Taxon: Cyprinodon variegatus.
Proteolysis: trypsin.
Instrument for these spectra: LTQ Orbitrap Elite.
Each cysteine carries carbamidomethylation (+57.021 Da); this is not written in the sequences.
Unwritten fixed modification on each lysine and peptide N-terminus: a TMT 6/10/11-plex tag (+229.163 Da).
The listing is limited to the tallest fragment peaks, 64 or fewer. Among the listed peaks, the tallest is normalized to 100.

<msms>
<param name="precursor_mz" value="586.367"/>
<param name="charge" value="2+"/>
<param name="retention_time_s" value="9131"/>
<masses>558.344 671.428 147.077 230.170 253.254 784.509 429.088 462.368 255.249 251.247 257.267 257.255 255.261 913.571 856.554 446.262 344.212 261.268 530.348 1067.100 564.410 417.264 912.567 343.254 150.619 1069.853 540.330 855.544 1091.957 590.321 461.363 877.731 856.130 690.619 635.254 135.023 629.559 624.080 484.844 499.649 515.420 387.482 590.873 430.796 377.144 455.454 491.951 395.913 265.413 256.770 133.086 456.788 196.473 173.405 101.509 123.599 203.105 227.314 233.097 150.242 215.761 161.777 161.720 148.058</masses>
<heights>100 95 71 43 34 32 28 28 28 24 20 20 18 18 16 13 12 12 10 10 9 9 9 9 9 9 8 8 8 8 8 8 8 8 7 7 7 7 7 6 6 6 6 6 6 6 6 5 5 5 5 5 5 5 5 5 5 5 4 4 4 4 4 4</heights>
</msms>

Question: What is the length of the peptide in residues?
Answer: The peptide is 9 residues long.

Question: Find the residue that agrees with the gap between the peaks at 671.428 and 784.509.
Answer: The two peaks differ by 113.081; this matches leucine or isoleucine (L/I), residue mass 113.084.

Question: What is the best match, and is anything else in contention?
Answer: NTLLIAGLQ
Confidence: very strong
Also possible: n/a

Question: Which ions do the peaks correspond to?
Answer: y1 (147.077), b1 (344.212), b3 (558.344), b4 (671.428), b5 (784.509), b6 (855.544), b7 (912.567), b3-H2O (540.330), a2 (417.264), a3 (530.348), whole tag (230.170)

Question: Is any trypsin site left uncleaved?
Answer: No missed cleavages.

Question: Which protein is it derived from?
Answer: Dolichyl-diphosphooligosaccharide--protein glycosyltransferase 48 kDa subunit (A0A3Q2FLN6), residues 249 to 257.

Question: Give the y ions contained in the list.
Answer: y1.